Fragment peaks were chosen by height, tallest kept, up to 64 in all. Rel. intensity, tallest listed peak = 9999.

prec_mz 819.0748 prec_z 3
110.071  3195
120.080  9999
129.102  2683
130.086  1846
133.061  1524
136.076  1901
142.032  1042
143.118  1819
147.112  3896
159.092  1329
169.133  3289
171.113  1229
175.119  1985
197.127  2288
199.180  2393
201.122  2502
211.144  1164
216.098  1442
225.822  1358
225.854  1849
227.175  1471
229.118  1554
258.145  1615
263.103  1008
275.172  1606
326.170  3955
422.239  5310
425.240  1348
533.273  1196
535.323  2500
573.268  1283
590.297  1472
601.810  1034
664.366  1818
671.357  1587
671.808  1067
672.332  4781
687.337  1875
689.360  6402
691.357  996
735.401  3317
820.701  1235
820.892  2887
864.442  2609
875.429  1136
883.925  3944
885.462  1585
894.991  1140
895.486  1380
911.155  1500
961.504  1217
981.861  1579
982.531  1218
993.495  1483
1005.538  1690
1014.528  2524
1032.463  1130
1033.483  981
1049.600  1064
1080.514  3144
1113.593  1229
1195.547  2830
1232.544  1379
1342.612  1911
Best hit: AVTNFGVPVEVFDSEEAEIFQK
Est. probability: 90%
Could also be: n/a
Modified residues: none
Calculated monoisotopic mass: 2454.1955 Da
Error: +2.9 ppm
Protein: Bromodomain-containing protein 7 (BRD7, Q9NPI1)
Position in protein: 523-544
Species: Homo sapiens
Precursor neutral mass: 2454.203 Da
Order taken from the database: A1-V2, T3-F5, P8-E10
Peak annotations:
110.071  3195 = ?
120.080  9999 = Imm-F
129.102  2683 = y1-H2O
130.086  1846 = y1-NH3
133.061  1524 = ?
136.076  1901 = ?
142.032  1042 = ?
143.118  1819 = a2
147.112  3896 = y1
159.092  1329 = ?
169.133  3289 = internal VP-CO
171.113  1229 = b2
175.119  1985 = ?
197.127  2288 = internal VP
199.180  2393 = ?
201.122  2502 = internal VT
211.144  1164 = ?
216.098  1442 = internal TN
225.822  1358 = ?
225.854  1849 = ?
227.175  1471 = ?
229.118  1554 = internal VE
258.145  1615 = y2-NH3
263.103  1008 = internal FD
275.172  1606 = y2
326.170  3955 = internal PVE
422.239  5310 = y3
425.240  1348 = internal VPVE
533.273  1196 = b5
535.323  2500 = y4
573.268  1283 = b6-NH3
590.297  1472 = b6
601.810  1034 = ?
664.366  1818 = y5
671.357  1587 = b7-H2O
671.808  1067 = y11++
672.332  4781 = b7-NH3
687.337  1875 = internal PVEVFD
689.360  6402 = b7
691.357  996 = ?
735.401  3317 = y6
820.701  1235 = ?
820.892  2887 = ?
864.442  2609 = y7
875.429  1136 = ?
883.925  3944 = y15++
885.462  1585 = ?
894.991  1140 = ?
895.486  1380 = ?
911.155  1500 = ?
961.504  1217 = ?
981.861  1579 = ?
982.531  1218 = ?
993.495  1483 = y8
1005.538  1690 = ?
1014.528  2524 = b10
1032.463  1130 = ?
1033.483  981 = ?
1049.600  1064 = ?
1080.514  3144 = y9
1113.593  1229 = b11
1195.547  2830 = y10
1232.544  1379 = ?
1342.612  1911 = y11

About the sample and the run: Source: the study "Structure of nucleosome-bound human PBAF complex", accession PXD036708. Material from Homo sapiens was analysed. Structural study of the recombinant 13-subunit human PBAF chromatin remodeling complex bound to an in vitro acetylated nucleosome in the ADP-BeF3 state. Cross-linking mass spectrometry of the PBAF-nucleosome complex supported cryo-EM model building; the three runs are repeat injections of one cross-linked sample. Sample conditions: strain: Expi293F; material: purified recombinant PBAF complex bound to acetylated nucleosome; treatment: DSS cross-linking with ADP-BeF3. enzyme=trypsin. The peptide ions were fragmented by HCD; the mass spectrometer was Q Exactive.